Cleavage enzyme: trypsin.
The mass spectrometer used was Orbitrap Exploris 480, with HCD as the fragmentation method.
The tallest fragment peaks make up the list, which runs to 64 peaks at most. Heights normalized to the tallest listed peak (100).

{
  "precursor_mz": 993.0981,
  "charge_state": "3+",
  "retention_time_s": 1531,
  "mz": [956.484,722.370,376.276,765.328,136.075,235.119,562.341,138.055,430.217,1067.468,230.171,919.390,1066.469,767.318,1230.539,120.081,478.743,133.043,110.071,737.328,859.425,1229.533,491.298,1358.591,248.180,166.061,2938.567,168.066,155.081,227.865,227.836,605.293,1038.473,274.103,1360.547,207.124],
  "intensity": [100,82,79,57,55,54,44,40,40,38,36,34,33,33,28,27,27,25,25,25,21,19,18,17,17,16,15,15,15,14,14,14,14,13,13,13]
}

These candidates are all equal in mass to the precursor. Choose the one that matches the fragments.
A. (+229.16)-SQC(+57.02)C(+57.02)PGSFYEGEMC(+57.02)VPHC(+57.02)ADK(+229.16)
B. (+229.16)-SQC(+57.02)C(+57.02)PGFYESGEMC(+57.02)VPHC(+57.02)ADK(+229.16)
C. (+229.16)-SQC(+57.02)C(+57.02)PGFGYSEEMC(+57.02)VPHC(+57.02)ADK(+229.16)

B. The matched b and y ions number 11 for A, 14 for B and 12 for C.

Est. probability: 99%
What each peak is:
y(1): 376.276
y(2): 491.298
y(3): 562.341
y(4): 722.370
y(5): 859.425
y(5)(2+): 430.217
y(6): 956.484
y(6)(2+): 478.743
b(3): 605.293
b(4): 765.328
b(6): 919.390
b(7): 1066.469
b(8): 1229.533
b(9): 1358.591
a(4): 737.328
a(7): 1038.473
internal PG: 155.081
internal PH-CO: 207.124
internal PH: 235.119
internal ESG: 274.103
Imm-H: 110.071
Imm-F: 120.081
Imm-C(cam): 133.043
Imm-Y: 136.075
whole tag: 230.171
b(7)+i: 1067.468
b(8)+i: 1230.539